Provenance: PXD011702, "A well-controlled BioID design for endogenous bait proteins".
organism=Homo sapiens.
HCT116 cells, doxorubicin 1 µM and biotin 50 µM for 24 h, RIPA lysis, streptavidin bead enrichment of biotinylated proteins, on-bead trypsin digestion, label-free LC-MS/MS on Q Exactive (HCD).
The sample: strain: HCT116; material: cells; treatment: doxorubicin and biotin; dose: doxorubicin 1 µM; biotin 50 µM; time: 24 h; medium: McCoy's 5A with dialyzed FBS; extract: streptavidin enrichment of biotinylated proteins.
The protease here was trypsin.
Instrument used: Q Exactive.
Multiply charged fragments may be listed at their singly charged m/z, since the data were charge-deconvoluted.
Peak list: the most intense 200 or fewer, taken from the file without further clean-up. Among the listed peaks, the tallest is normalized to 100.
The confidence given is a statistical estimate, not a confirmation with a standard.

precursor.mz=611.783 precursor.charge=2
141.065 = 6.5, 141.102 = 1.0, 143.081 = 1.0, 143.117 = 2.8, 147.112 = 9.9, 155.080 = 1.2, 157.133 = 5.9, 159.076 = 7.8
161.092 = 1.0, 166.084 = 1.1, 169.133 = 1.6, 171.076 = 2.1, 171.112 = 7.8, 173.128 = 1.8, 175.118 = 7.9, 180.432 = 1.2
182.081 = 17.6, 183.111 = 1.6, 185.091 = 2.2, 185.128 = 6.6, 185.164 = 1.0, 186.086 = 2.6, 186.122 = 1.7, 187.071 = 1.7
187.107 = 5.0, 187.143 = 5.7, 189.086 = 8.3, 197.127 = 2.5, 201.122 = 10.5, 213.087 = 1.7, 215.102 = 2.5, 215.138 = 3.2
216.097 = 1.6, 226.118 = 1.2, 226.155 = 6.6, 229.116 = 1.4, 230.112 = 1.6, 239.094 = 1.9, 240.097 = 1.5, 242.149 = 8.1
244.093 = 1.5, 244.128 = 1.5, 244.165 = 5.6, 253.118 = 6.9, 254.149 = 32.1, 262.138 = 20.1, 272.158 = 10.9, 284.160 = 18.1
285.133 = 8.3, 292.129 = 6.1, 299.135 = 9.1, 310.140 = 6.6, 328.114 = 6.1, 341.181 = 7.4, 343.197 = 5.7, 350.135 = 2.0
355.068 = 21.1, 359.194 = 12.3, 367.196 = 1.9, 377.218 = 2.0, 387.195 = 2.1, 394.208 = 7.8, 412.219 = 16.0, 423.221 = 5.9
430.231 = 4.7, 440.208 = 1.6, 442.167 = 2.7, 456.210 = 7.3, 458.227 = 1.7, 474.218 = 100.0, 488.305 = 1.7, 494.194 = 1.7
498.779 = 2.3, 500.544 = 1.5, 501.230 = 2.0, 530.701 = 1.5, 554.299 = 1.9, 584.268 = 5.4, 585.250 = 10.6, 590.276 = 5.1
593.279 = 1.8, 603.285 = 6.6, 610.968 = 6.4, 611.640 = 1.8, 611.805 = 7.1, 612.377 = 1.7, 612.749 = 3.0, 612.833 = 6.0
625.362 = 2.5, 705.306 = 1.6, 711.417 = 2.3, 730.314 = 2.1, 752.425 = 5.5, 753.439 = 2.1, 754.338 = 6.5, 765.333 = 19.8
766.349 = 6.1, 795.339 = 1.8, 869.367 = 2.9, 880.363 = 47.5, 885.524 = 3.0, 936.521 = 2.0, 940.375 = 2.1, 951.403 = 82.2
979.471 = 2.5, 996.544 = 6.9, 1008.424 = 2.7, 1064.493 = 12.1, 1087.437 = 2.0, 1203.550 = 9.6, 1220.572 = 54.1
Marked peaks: 141.065 (b2-18); 147.112 (y1); 157.133 (internal-IA-28); 159.076 (b2); 185.091 (internal-PD-28); 185.128 (internal-IA); 187.071 (internal-AD); 187.143 (internal-TI-28); 197.127 (internal-TI-18); 213.087 (internal-PD); 215.138 (internal-TI); 226.118 (internal-QP); 244.128 (y2-18); 244.165 (a3); 254.149 (b3-18); 262.138 (y2); 272.158 (b3); 292.129 (internal-YQ); 328.114 (internal-PDD); 343.197 (b4); 350.135 (internal-ADY); 430.231 (a5); 440.208 (b5-18); 456.210 (y4-18); 458.227 (b5); 474.218 (y4); 584.268 (y5-18); 585.250 (y5-17); 603.285 (b6-18); 765.333 (y6); 880.363 (y7); 951.403 (y8); 1064.493 (y9)
Best candidate: GTIADYQPDDK (99%)
Mods: none | Intensity explained: 53% | Backbone bonds with an ion: 7 of 10 | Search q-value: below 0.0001 | Protein: Plakophilin-2 (PKP2, Q99959) | Protein positions: 592-602 | Organism: Homo sapiens | Observed mass: 1221.551 Da | Stretches of unproven order: G1-T2, Y6-Q7, P8-D9